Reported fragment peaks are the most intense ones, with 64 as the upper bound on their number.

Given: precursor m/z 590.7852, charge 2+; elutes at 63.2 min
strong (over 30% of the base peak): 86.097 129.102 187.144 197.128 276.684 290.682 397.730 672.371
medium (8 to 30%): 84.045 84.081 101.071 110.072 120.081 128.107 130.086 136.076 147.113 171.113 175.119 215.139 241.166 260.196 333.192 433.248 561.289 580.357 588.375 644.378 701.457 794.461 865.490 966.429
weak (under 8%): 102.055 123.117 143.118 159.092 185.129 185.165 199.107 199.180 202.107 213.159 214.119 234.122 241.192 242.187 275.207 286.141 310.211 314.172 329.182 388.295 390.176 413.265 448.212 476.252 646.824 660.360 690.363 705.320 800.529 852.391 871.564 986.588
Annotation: y1 +K at 147.113; y2 +W at 333.192; y5 +QED at 705.320; y6 +F at 852.391; y7 +N at 966.429; b2 +TI at 215.139; b3 +N at 329.182; b4 +F at 476.252; y1-18 at 129.102; y1-17 at 130.086; b2-18 at 197.128; a2 at 187.144; int. NFQ at 390.176; E-18 immonium at 84.045; K-17 immonium at 84.081; L/I immonium at 86.097; Q immonium at 101.071; E immonium at 102.055; F immonium at 120.081; W immonium at 159.092
Interpretation: TINFQEDWK (99%)
Matched intensity: 46%
Bonds covered: 5 of 8
Source protein: Phospholipase B1, membrane-associated (Plb1, Q3TTY0)
Position in protein: 500-508
Organism: Mus musculus
Residues the ladder does not order: T1-I2, Q5-D7

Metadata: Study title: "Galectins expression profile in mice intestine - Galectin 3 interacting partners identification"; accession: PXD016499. Origin (species): Mus musculus. The sample: strain: C57BL/6; material: jejunum enterocytes. The protein sample was treated with trypsin for digestion. Note that fragmentation was by HCD.